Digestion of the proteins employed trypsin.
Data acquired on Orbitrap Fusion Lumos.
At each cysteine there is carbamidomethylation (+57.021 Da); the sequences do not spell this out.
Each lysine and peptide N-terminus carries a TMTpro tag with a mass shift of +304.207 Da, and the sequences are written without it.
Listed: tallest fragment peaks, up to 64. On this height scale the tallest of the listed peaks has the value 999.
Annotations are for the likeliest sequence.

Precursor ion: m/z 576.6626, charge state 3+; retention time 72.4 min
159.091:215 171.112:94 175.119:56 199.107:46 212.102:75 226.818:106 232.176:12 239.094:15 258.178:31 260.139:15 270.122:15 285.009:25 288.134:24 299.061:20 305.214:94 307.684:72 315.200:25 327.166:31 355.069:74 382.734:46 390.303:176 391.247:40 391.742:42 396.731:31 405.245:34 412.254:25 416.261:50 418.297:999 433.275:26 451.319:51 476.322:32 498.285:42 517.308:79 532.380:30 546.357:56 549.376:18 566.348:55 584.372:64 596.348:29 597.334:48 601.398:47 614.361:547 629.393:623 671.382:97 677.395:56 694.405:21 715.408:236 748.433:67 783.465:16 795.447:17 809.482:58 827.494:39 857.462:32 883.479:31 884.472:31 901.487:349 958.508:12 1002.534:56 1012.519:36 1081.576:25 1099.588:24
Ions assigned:
175.119 y1 +R
416.261 y4 +AGI
517.308 y5 +T
614.361 y6 +P
307.684 y6++
715.408 y7 +T
901.487 y8 +W
1002.534 y9 +T
1099.588 y10 +P
418.297 b1 +I
629.393 b3 +PN
827.494 b5 +PT
596.348 y6-H2O
597.334 y6-NH3
883.479 y8-H2O
1081.576 y10-H2O
809.482 b5-H2O
390.303 a1
601.398 a3
171.112 internal-GI
199.107 internal-PT
212.102 internal-PN
260.139 internal-TW-CO
270.122 internal-TW-H2O
288.134 internal-TW
327.166 internal-PTAG
159.091 immonium W
305.214 cleaved tag
Candidate: IPNPTWTPTAGIR
Estimated confidence: near certain, 99%
Mods: only the fixed ones | Chemical formula: C73[13C]7H127N19[15N]2O21 | Backbone bonds with an ion: 9 of 12 | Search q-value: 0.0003 | Order not fixed by the main ion series: P2-N3, A10-I12